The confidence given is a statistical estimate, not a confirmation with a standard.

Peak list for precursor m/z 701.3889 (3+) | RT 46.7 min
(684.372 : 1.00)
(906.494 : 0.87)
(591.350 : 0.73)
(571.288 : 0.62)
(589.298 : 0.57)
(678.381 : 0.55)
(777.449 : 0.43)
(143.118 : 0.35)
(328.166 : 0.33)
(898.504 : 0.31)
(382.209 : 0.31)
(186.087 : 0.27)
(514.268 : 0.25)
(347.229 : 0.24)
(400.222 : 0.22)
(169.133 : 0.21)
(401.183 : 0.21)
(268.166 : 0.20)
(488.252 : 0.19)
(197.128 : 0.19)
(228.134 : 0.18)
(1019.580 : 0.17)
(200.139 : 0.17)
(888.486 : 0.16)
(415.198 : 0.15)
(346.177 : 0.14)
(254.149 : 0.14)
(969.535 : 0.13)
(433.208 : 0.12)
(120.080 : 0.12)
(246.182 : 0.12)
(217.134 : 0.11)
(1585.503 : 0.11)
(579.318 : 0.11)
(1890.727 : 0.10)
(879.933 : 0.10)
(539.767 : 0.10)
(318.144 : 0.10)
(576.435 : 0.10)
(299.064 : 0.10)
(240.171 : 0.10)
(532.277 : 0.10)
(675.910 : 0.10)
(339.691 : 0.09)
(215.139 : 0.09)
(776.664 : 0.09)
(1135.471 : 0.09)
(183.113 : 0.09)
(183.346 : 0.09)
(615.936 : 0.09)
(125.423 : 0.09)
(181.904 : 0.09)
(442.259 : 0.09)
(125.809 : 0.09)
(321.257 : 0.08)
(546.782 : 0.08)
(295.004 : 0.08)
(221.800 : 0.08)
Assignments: 120.080 (Imm-F), 143.118 (a1), 169.133 (int(PV-CO)), 186.087 (int(AN)), 197.128 (int(PV)), 200.139 (int(NI-CO)), 215.139 (int(TI)), 228.134 (int(NI)), 240.171 (a2), 246.182 (y2), 268.166 (b2), 318.144 (int(PGY)), 328.166 (int(PFT-H2O)), 339.691 (y6^2+), 346.177 (int(PFT)), 347.229 (y3), 382.209 (int(PVAN)), 433.208 (int(SPFT)), 488.252 (b4), 532.277 (int(PGYTI)), 571.288 (b5-H2O), 589.298 (b5), 591.350 (y5), 678.381 (y6), 684.372 (b6-H2O), 777.449 (y7), 888.486 (y8-H2O), 898.504 (b8), 906.494 (y8), 969.535 (b9), 1019.580 (y9)
Possible sequences:
* [+57.0215]-IPGYTIPVANIEVSPFTVK - moderate, 75%

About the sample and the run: Proteins were proteolysed with trypsin. Spectra from Q Exactive.